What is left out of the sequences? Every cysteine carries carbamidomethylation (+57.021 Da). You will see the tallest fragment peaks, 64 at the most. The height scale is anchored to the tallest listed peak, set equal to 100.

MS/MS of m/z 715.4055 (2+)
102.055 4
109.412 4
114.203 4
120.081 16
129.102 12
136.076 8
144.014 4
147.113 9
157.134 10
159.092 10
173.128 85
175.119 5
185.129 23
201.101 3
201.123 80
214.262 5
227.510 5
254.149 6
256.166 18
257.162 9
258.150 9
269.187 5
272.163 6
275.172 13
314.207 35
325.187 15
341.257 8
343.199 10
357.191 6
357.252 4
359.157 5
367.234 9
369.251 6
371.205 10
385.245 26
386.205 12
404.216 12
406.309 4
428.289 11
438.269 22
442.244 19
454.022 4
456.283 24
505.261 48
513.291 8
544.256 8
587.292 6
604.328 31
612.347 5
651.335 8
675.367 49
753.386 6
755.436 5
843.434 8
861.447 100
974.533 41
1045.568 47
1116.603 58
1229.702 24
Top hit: SIIAAIWAVTEQK - high, 99%
Modified residues: none
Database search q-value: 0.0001
Neutral mass: 1428.796 Da
Order not fixed by the main ion series: S1-I2
Peak identities: 102.055 [imm E], 129.102 [y1-H2O], 147.113 [y1], 157.134 [IA-CO internal], 159.092 [imm W], 173.128 [a2], 185.129 [IA internal], 201.123 [b2], 256.166 [IAA internal], 257.162 [y2-H2O], 258.150 [y2-NH3], 275.172 [y2], 314.207 [b3], 357.191 [WAV internal], 357.252 [a4], 359.157 [TEQ internal], 367.234 [b4-H2O], 369.251 [IIAA internal], 371.205 [AIW internal], 385.245 [b4], 386.205 [y3-H2O], 404.216 [y3], 428.289 [a5], 438.269 [b5-H2O], 442.244 [AAIW internal], 456.283 [b5], 505.261 [y4], 604.328 [y5], 675.367 [y6], 755.436 [b7], 843.434 [y7-H2O], 861.447 [y7], 974.533 [y8], 1045.568 [y9], 1116.603 [y10], 1229.702 [y11]

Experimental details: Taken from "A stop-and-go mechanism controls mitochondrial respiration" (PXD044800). This sample is of Saccharomyces cerevisiae origin. Proteins were digested with trypsin. Which instrument? Orbitrap Exploris 480.